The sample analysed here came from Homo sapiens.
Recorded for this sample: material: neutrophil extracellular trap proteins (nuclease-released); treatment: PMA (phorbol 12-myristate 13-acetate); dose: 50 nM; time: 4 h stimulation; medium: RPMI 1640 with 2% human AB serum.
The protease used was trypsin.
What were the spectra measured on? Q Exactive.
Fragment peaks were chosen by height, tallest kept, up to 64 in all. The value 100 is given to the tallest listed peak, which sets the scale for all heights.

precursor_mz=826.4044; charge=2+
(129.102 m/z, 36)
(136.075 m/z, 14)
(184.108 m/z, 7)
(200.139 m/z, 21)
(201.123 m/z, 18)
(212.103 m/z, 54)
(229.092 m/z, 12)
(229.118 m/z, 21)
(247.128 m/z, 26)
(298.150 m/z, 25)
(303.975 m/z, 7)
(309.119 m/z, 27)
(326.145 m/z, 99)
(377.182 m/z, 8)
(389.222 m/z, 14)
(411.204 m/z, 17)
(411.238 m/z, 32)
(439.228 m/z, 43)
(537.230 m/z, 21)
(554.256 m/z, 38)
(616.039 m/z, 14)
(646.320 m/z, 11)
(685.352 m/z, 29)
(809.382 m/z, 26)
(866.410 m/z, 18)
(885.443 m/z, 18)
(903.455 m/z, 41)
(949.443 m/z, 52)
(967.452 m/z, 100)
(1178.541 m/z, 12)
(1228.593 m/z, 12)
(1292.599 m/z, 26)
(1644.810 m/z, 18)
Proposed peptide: KLM(+15.99)EQYGTPNNIDI (confidence 99%)
Theoretical neutral mass: 1650.7923 Da
Mass error: +1.2 ppm
Cleavages seen: 8 of 13
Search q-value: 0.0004
From protein: Myeloperoxidase (MPO, P05164)
Position in protein: 629-642
Taxon: Homo sapiens
Neutral mass: 1650.794 Da
Ions assigned: 136.075 Y immonium | 229.118 y2-H2O | 247.128 y2 | 326.145 internal PNN | 389.222 b3 | 439.228 internal PNNI | 554.256 internal PNNID | 646.320 b5 | 685.352 y6 | 809.382 b6 | 866.410 b7 | 903.455 b8-CH4SO | 949.443 b8-H2O | 967.452 b8 | 1178.541 b10 | 1228.593 b11-CH4SO | 1292.599 b11